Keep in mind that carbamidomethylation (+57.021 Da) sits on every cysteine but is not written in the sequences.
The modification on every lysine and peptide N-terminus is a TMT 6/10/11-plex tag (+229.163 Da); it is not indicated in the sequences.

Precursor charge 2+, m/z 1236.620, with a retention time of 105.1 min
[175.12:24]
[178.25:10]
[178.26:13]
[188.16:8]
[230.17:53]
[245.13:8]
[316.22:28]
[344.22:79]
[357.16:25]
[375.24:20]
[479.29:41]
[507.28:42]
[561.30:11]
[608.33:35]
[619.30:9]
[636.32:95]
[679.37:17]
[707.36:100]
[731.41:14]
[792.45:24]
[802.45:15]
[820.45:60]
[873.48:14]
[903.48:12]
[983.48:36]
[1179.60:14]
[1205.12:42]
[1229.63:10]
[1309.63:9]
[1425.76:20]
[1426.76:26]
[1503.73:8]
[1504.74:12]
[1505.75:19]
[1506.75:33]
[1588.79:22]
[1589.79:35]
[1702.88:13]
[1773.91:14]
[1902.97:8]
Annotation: 175.12 y1 | 230.17 intact tag | 245.13 y2-NH3 | 316.22 a1 | 344.22 b1 | 357.16 internal PVC | 375.24 y3 | 479.29 a2 | 507.28 b2 | 561.30 y5 | 608.33 a3 | 619.30 b3-NH3 | 636.32 b3 | 679.37 a4 | 707.36 b4 | 731.41 y7 | 792.45 a5 | 802.45 y8 | 820.45 b5 | 873.48 y9 | 903.48 b6-CH4SO | 983.48 y18²⁺ | 1309.63 y12 | 1505.75 y14 | 1506.75 y14 isotope | 1588.79 y15-CH4SO | 1589.79 y15-CH4SO isotope
Assignment: NYEAIM[Oxidation]PVCIM[Dioxidation]AAGLGELSR - good
Calculated mass: 2471.2061 Da; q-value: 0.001

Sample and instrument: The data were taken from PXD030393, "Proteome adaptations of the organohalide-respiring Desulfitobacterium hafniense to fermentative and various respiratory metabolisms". Material from Desulfitobacterium hafniense DCB-2 was analysed. The protein sample was treated with trypsin for digestion. Peptides were fragmented with HCD and the spectra were recorded on Orbitrap Fusion Lumos.